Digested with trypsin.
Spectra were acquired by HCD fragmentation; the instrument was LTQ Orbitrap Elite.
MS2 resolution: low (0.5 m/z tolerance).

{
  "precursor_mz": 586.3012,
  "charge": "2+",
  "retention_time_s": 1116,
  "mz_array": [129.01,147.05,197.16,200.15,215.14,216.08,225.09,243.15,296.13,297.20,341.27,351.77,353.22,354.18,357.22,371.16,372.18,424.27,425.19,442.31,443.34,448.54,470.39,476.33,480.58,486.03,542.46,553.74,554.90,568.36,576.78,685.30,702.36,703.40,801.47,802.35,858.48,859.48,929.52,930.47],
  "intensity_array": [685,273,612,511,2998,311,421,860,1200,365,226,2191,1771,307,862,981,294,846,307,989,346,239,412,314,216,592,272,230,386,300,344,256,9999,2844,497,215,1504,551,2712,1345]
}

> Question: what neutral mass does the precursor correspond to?
Result 1170.588 Da; calc: (m/z − 1.00728) × 2.

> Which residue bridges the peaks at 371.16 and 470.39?
The observed gap, 99.23, agrees with the residue mass of valine (V), 99.07.

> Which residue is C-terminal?
Arginine [R].

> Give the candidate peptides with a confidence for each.
EIAGVPEETAR
Est. probability: 99%

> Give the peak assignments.
y4 476.33 | y6 702.36 | y6++ 351.77 | y7 801.47 | y8 858.48 | y9 929.52 | b2 243.15 | b4 371.16 | b5 470.39 | y6-NH3 685.30 | b2-H2O 225.09 | b3-H2O 296.13 | b4-H2O 353.22 | a2 215.14 | a5 442.31 | b4 13C 372.18 | y6 13C 703.40 | y7 13C 802.35 | y8 13C 859.48 | y9 13C 930.47